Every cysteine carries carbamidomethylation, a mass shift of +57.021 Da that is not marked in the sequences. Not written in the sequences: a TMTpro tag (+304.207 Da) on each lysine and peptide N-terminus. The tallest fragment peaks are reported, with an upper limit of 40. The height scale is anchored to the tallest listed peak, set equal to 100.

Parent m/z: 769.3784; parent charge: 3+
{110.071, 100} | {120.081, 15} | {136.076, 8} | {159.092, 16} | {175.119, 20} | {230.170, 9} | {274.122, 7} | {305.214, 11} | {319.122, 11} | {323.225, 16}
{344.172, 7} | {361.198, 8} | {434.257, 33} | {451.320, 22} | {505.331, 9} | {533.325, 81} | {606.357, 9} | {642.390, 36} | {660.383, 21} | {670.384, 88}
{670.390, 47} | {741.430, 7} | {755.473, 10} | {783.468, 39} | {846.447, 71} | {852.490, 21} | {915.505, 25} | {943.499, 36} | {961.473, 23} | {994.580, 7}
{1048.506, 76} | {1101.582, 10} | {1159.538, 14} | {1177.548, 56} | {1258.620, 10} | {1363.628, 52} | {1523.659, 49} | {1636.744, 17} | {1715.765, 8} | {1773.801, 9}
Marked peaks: 175.119 -> y1 | 361.198 -> y2 | 660.383 -> y5 | 846.447 -> y7 | 961.473 -> y8 | 1048.506 -> y9 | 1177.548 -> y10 | 1363.628 -> y11 | 1523.659 -> y12 | 1636.744 -> y13 | 1773.801 -> y14 | 434.257 -> b1 | 533.325 -> b2 | 670.384 -> b3 | 783.468 -> b4 | 943.499 -> b5 | 1258.620 -> b7 | 344.172 -> y2-NH3 | 1159.538 -> y10-H2O | 1715.765 -> b12-H2O | 505.331 -> a2 | 642.390 -> a3 | 755.473 -> a4 | 915.505 -> a5 | 274.122 -> int(LC) | 110.071 -> Imm-H | 159.092 -> Imm-W | 305.214 -> cleaved tag
Peptide: EVHLCWESDGESLVWR (near certain)
Modified residues: only the fixed ones; Molecular formula: C96[13C]7H153N25[15N]2O31S; Matched intensity: 84%; Bond coverage: 12 of 15; Species: Rattus norvegicus

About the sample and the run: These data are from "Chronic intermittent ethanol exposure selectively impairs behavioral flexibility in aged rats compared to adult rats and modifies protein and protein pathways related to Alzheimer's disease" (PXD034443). Source species: Rattus norvegicus. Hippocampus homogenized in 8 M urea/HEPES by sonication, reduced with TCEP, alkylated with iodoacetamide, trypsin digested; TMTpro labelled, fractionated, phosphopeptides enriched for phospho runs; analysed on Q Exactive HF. Recorded for this sample: material: hippocampus; time: young adult (8 weeks old at start); tmt mix: ethanol gavage and water gavage rats; fraction: 20. Enzyme: trypsin. What were the spectra measured on? Q Exactive HF.